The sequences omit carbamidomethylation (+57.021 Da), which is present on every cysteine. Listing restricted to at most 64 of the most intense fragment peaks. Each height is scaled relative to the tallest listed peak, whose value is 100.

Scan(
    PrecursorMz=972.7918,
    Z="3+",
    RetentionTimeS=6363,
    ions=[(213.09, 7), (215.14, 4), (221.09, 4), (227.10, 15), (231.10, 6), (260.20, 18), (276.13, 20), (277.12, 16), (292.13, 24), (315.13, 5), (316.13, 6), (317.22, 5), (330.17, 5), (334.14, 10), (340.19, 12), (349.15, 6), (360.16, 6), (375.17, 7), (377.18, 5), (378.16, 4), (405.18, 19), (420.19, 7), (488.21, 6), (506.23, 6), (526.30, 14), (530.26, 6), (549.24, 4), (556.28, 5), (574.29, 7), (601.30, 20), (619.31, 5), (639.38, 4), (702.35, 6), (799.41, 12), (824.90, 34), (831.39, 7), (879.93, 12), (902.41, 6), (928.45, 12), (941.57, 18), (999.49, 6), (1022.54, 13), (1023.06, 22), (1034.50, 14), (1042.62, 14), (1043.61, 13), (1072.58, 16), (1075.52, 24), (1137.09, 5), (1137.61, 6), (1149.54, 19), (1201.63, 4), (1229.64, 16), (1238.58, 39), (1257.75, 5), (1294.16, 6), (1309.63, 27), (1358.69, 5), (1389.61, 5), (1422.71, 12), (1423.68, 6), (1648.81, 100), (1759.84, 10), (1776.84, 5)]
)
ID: AGFETLTEAGYQPELAYFECLHELK
Estimated probability: 90%
Intensity explained: 73%; Bonds covered: 15 of 24; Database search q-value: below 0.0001; Protein match: Ketol-acid reductoisomerase (NADP(+)) (ilvC, P37253); Position in protein: 208-232; Organism: Bacillus subtilis; Precursor neutral mass: 2915.354 Da; Order taken from the database: A1-F3, T7-E8, A9-Q12, P13-E14, H22-E23, L24-K25
Fragment annotation:
- 213.09: int(ET-18)
- 215.14: int(TL)
- 221.09: int(GY)
- 227.10: int(PE)
- 231.10: int(ET)
- 260.20: y2
- 276.13: b3
- 277.12: int(FE)
- 292.13: int(YQ)
- 316.13: int(GFE-18)
- 334.14: int(GFE)
- 340.19: int(PEL)
- 349.15: int(GYQ)
- 360.16: int(FET-18)
- 377.18: a4
- 378.16: int(FET)
- 405.18: b4
- 420.19: int(AGYQ)
- 488.21: b5-18
- 506.23: b5
- 526.30: y4
- 601.30: b6-18
- 619.31: b6
- 639.38: y5
- 702.35: b7-18
- 799.41: y6
- 824.90: y13(2+)
- 831.39: b8-18
- 879.93: y14-18(2+)
- 928.45: y7
- 1034.50: y17(2+)
- 1075.52: y8
- 1149.54: y19(2+)
- 1238.58: y9
- 1309.63: y10
- 1422.71: y11
- 1648.81: y13
- 1759.84: y14-17

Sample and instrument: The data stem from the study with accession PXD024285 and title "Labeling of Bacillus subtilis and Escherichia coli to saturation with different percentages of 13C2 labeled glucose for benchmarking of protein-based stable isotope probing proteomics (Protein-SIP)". The study covers Escherichia coli and Bacillus subtilis subsp. subtilis 6051-HGW. Conditions of this sample: strain: ATCC 6051; material: cells; medium: Bacillus minimal medium with glucose; treatment: glucose-2-13C labeling; dose: 0% 13C2 glucose (natural abundance). The proteins were cleaved with trypsin. Instrument used: Q Exactive Plus. Fragmentation used: HCD.